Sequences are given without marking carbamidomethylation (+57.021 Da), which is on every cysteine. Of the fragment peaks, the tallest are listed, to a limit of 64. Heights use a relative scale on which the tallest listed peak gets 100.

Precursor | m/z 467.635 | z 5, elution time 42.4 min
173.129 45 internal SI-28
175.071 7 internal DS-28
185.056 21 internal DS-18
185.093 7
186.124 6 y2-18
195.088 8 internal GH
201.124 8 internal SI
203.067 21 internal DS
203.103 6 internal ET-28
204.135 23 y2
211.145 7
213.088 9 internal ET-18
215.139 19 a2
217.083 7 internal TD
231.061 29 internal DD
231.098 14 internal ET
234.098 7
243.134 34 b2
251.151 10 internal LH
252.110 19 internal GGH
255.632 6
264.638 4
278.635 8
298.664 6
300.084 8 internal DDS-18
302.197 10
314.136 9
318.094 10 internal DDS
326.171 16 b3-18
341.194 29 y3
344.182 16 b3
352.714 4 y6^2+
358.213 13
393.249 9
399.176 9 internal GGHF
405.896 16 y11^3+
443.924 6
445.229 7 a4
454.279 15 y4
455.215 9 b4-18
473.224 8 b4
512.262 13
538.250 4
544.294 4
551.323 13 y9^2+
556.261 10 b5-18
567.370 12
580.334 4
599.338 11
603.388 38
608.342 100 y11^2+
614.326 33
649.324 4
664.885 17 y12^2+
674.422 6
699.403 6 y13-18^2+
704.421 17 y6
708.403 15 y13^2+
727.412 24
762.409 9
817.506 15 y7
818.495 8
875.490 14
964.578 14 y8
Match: IETETDDDSIGGHFLHLLHGK
Posterior probability: 0.99
Molecular formula: C102H156N28O35; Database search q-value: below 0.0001; Residues whose order the peaks leave open: I1-E2, T5-D8, H16-L17, G20-K21
Likely co-fragmented peptide: DRLTQLAPIFVK/3 at m/z 467.62, with y3 at 393.25, y5 at 603.39, b5 at 614.33, y6 at 674.42, b6 at 727.41

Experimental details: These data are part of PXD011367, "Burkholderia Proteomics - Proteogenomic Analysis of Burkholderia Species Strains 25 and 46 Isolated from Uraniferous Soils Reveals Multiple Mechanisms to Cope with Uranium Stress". Organism of origin: Burkholderia sp. H5.7(2011). Sample conditions: strain: SRS-46; genome: SAMN08567954; material: cells; treatment: untreated (no uranium); dose: 0 µM uranium; time: 1 day; medium: 4 M medium with 0.04% yeast extract. The digestion used trypsin. Acquired on Q Exactive.